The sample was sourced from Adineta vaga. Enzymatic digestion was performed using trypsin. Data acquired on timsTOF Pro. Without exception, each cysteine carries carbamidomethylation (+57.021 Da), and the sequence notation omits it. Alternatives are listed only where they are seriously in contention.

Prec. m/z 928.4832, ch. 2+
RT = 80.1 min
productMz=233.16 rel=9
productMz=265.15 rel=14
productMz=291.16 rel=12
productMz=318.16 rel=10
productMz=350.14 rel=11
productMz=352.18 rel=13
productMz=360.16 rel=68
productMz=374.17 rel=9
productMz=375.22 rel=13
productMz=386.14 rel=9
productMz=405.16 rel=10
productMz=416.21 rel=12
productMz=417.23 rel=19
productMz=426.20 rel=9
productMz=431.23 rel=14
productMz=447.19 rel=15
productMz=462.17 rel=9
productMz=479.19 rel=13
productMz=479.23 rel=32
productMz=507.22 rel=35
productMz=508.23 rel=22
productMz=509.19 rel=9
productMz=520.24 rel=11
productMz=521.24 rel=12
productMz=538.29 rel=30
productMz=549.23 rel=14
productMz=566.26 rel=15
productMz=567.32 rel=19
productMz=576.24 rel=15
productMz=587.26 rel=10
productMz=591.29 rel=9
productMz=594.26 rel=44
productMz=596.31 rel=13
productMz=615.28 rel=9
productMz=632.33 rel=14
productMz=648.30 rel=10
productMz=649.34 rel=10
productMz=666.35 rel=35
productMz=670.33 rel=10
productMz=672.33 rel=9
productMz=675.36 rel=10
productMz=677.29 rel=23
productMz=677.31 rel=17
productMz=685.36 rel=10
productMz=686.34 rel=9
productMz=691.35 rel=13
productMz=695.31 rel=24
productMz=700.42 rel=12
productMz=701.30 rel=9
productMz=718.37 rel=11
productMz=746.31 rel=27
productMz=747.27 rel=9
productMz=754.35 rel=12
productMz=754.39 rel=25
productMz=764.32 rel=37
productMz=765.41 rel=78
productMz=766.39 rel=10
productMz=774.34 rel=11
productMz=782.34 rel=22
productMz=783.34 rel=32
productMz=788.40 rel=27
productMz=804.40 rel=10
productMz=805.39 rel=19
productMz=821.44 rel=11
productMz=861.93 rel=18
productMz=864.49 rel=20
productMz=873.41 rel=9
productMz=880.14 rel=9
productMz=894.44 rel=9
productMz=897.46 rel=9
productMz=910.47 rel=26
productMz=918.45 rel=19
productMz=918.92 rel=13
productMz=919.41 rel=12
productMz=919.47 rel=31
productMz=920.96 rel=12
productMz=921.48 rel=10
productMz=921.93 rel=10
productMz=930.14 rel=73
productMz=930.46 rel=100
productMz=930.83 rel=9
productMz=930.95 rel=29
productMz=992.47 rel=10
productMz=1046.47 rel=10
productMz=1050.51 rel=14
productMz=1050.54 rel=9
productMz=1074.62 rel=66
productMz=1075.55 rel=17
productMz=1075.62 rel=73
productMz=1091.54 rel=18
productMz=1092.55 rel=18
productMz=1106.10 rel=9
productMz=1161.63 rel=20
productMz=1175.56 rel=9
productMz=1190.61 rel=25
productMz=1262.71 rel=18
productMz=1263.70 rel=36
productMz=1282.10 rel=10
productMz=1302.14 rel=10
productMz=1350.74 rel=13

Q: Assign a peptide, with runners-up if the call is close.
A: PFDFSTSPLVVQYEVK
Certainty: high
Could also be: none in contention

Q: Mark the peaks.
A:
ion	m/z
y_3	375.22
y_4	538.29
y_5	666.35
y_6	765.41
y_7	864.49
y_9	1074.62
y_10	1161.63
y_11	1262.71
y_12²⁺	675.36
b_3	360.16
b_4	507.22
b_5	594.26
b_6	695.31
b_7	782.34
b_9	992.47
b_10	1091.54
b_11	1190.61
b_5-H2O	576.24
b_6-H2O	677.29
b_7-H2O	764.32
a_4	479.23
a_5	566.26
precursor-H2O²⁺	919.47
int(DFS)	350.14
y_9 M+1	1075.62

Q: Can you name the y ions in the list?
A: y3, y4, y5, y6, y7, y9, y10, y11 and y12.

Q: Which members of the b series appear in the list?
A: b3, b4, b5, b6, b7, b9, b10 and b11.

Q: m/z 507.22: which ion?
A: What appears at m/z 507.22 is b_4, namely the first 4 residues (PFDF), charge 1+.

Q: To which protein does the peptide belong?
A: Calnexin (EDS130_LOCUS21653, A0A814RDM0, Adineta ricciae), residues 133 to 148 (shared; other genes: 1).